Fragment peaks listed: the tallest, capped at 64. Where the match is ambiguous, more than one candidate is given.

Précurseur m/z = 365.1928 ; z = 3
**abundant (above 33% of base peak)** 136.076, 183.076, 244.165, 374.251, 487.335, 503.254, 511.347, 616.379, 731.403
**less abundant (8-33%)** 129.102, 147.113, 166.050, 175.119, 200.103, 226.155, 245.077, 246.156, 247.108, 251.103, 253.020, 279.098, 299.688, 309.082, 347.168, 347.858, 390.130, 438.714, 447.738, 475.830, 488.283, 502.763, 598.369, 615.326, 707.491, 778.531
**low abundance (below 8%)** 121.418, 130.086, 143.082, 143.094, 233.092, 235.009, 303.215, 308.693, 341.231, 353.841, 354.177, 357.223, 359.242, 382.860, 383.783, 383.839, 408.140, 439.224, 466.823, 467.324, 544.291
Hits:
  AQYDELARK, probability 99%
Formula: C47H76N14O16; Mass error: +0.2 ppm; Intensity explained: 64%; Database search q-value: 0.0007; From protein: Keratin, type I cytoskeletal 18 (KRT18, P05783); Taxon: Homo sapiens; Neutral mass: 1092.557 Da
Interpreted peaks:
129.10	y1-18
130.09	y1-17
136.08	immonium Y
147.11	y1
183.08	b2-17
200.10	b2
245.08	internal DE
251.10	internal YD-28
279.10	internal YD
299.69	y5-18^2
303.22	y2
308.69	y5^2
341.23	internal LAR
357.22	y3-17
374.25	y3
390.13	internal YDE-18
408.14	internal YDE
439.22	y7-17^2
447.74	y7^2
487.34	y4
502.76	y8-18^2
503.25	y8-17^2
598.37	y5-18
616.38	y5
731.40	y6

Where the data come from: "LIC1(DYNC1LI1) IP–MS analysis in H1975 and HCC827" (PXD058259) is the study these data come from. The sample analysed here came from Homo sapiens. Experimental condition: strain: HCC827; material: cell lysate immunoprecipitate; extract: anti-V5 immunoprecipitation, in-gel digest. The digest was prepared with trypsin. The technique used to fragment the peptides was HCD.